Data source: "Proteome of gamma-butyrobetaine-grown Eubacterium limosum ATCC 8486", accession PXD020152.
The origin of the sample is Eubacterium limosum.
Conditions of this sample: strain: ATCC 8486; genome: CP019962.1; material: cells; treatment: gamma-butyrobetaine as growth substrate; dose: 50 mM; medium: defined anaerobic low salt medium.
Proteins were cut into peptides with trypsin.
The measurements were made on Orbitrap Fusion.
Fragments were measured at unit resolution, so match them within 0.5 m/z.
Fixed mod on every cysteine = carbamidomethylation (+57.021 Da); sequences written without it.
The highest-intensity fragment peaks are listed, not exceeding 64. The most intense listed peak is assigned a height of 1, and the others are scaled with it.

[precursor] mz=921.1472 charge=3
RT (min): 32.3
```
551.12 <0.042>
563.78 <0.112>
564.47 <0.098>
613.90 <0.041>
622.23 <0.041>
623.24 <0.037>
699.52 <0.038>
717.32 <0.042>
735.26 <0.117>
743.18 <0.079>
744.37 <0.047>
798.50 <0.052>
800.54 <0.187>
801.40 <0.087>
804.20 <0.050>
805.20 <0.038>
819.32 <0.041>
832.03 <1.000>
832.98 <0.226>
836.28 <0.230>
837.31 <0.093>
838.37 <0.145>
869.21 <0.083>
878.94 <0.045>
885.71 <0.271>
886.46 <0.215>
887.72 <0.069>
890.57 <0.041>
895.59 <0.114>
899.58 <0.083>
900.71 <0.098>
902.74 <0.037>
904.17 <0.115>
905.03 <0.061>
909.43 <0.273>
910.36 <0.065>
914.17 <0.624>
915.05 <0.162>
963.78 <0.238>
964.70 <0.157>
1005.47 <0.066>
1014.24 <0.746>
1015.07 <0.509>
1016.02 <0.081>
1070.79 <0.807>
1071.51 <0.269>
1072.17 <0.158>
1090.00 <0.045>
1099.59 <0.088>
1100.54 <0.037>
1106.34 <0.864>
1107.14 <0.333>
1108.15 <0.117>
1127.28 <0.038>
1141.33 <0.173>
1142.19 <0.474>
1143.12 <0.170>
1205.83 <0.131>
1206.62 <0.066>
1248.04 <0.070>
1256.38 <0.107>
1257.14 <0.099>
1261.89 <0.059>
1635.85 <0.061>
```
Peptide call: YSTQAAITVGVADMQVPGNKEEILAR [confident, 99%]
Modifications: none; Calculated monoisotopic mass: 2760.4116 Da; Mass error: +2.9 ppm; Share of listed intensity explained: 47%; From protein: DNA-directed RNA polymerase subunit beta' (rpoC, A0ABT5US91); Precursor neutral mass: 2760.420 Da; Order not shown by the fragments: Y1-S2, Q4-A5, V11-A12, M14-V16, P17-G18, N19-R26
Marked peaks: 551.12 b5, 563.78 y10^2+, 622.23 b6, 717.32 b7-18, 735.26 b7, 743.18 y13^2+, 800.54 y14^2+, 804.20 y23^3+, 819.32 b8-17, 836.28 b8 or y15^2+, 885.71 y16^2+, 886.46 b18-18^2+, 895.59 b18^2+, 914.17 y17^2+, 963.78 y18^2+, 1014.24 y19^2+, 1070.79 y20^2+, 1072.17 b21-18^2+, 1106.34 y21^2+, 1205.83 y23^2+, 1256.38 y24^2+, 1635.85 b16